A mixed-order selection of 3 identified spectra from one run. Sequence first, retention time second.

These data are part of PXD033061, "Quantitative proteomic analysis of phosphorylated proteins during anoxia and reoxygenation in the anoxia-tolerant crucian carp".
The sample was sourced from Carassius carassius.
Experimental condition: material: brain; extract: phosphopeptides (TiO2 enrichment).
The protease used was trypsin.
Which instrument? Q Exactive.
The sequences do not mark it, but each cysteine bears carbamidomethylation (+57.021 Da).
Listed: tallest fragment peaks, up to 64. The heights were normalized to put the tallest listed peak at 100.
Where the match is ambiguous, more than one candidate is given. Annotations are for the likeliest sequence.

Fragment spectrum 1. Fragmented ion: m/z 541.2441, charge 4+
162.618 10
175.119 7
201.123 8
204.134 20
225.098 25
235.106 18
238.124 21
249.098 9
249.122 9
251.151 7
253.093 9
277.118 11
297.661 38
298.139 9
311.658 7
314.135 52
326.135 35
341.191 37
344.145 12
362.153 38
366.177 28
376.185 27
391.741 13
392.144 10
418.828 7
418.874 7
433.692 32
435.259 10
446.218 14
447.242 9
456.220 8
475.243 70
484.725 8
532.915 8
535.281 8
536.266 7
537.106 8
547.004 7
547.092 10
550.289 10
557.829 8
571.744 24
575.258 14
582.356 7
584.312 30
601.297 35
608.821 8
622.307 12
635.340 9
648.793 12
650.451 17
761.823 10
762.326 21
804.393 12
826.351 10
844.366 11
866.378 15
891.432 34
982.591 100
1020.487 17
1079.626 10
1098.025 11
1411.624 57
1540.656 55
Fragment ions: 204.134 = y2; 225.098 = b2; 238.124 = b4 2+; 249.122 = internal-FE-CO; 251.151 = internal-HL; 253.093 = internal-DH; 277.118 = internal-FE; 311.658 = b5 2+; 341.191 = y3; 344.145 = b3-H2O; 362.153 = b3; 376.185 = b6 2+; 392.144 = internal-FED; 433.692 = b7 2+; 446.218 = y8 2+; 447.242 = a4; 456.220 = y4; 475.243 = b4; 571.744 = b9 2+; 575.258 = y10 2+; 584.312 = y5; 622.307 = b5; 648.793 = y11 2+; 761.823 = y13-H2O 2+; 762.326 = y13-NH3 2+; 804.393 = y7; 844.366 = y14 2+; 866.378 = b7; 891.432 = y8; 1020.487 = y9; 1411.624 = y12; 1540.656 = y13
Suggested sequence: HSHLFEDFEESGYKDHGK (99%)
Retention time: 36.9 min

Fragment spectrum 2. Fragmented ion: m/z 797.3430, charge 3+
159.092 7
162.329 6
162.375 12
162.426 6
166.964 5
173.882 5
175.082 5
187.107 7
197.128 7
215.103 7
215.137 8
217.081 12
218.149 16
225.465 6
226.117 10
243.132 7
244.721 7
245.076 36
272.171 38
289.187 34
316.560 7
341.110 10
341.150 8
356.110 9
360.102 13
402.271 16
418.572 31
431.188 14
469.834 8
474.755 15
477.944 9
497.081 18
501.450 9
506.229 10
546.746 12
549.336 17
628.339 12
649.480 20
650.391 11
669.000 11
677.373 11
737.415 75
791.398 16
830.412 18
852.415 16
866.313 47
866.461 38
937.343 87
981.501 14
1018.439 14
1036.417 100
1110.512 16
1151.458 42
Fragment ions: 187.107 = internal-VD-CO; 215.103 = internal-VD; 217.081 = internal-ES; 218.149 = y2; 226.117 = b2-H2O; 245.076 = internal-DE; 289.187 = y3; 341.150 = b3-H2O; 360.102 = internal-DED; 402.271 = y4; 549.336 = y5; 650.391 = y6; 737.415 = y7; 866.313 = b7; 866.461 = y8; 937.343 = b8; 1036.417 = b9; 1110.512 = y10; 1151.458 = b10
Suggested sequence: KDDYNDDAVDEDEESTFLAAK (99%)
Retention time: 77.4 min

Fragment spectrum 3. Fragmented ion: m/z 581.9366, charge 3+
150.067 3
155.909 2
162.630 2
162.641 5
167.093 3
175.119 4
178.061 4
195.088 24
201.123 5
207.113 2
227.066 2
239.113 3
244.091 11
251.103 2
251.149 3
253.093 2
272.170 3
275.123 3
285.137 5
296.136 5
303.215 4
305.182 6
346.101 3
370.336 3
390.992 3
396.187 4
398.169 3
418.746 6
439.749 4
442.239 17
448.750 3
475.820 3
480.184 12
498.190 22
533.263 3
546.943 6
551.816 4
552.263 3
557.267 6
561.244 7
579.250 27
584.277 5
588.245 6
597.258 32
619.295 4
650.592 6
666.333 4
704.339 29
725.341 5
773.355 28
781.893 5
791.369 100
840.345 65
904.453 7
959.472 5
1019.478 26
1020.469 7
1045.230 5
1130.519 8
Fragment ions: 167.093 = a2; 195.088 = b2; 201.123 = internal-IS; 239.113 = internal-HT; 244.091 = internal-QD; 253.093 = internal-DH; 296.136 = b3; 305.182 = y3; 396.187 = y7 2+; 442.239 = y4; 480.184 = b5-H2O; 498.190 = b5; 557.267 = y5; 579.250 = b6-H2O; 597.258 = b6; 704.339 = y6; 773.355 = y7-H2O; 791.369 = y7; 840.345 = b8; 904.453 = y8; 1019.478 = y9; 1130.519 = y10-NH3
Suggested sequence: GHTDSVQDISFDHTGK (99%)
Retention time: 29.7 min